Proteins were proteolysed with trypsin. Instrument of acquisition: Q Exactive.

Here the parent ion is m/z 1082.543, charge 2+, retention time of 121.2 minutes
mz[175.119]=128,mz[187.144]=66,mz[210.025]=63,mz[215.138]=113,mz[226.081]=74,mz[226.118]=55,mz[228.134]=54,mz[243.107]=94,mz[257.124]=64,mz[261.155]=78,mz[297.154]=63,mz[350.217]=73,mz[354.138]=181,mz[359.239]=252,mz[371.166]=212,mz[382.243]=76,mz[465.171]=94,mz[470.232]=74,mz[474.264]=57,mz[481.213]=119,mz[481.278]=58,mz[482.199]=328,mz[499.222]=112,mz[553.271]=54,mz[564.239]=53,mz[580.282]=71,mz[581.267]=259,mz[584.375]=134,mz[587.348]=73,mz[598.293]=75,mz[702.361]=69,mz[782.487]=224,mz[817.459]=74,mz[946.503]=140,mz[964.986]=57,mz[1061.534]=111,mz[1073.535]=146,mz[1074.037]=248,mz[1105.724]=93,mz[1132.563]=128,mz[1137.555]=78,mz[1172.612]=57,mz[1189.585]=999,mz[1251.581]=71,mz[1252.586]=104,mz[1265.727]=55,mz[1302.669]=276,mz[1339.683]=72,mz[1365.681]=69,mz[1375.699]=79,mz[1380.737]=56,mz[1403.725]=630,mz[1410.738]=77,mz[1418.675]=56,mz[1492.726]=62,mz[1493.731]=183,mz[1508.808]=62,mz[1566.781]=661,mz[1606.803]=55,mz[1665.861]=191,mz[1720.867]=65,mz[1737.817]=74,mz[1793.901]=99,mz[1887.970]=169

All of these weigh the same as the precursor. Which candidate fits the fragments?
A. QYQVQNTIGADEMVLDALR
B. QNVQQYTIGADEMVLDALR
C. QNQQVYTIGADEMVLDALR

QNQQVYTIGADEMVLDALR, candidate C.

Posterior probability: 99%
Fragment assignments:
175.119,y1 +R
359.239,y3 +AL
474.264,y4 +D
587.348,y5 +L
817.459,y7 +MV
946.503,y8 +E
1061.534,y9 +D
1132.563,y10 +A
1189.585,y11 +G
1302.669,y12 +I
1403.725,y13 +T
702.361,y13^2
1566.781,y14 +Y
1665.861,y15 +V
1793.901,y16 +Q
243.107,b2 +QN
371.166,b3 +Q
499.222,b4 +Q
598.293,b5 +V
226.081,b2-NH3
354.138,b3-NH3
481.213,b4-H2O
482.199,b4-NH3
580.282,b5-H2O
581.267,b5-NH3
1073.535,precursor-H2O^2
187.144,int. TI-CO
215.138,int. TI
228.134,int. QV
257.124,int. QQ
470.232,int. NQQV
1074.037,precursor-H2O^2 isotope